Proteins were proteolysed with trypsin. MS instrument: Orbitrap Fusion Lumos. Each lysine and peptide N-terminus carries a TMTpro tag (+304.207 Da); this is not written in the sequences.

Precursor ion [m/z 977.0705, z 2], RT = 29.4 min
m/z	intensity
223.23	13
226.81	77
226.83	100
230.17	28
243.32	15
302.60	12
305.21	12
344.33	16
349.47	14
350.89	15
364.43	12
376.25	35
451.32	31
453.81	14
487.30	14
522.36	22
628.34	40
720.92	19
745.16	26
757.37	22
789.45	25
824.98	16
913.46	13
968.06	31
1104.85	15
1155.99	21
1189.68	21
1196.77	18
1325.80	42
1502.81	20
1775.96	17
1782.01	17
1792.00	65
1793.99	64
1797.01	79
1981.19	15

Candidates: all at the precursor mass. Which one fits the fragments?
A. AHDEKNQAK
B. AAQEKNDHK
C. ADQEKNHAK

Result: A, AHDEKNQAK. Ion matches (b and y): 11 for A, 4 for B and 5 for C.

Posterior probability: 0.99
Ion assignments: 451.32 y1; 522.36 y2; 1196.77 y5; 1325.80 y6; 720.92 y7(2+); 789.45 y8(2+); 376.25 b1; 628.34 b3; 757.37 b4; 1189.68 b5; 1502.81 b8; 968.06 p-H2O(2+); 305.21 tag ion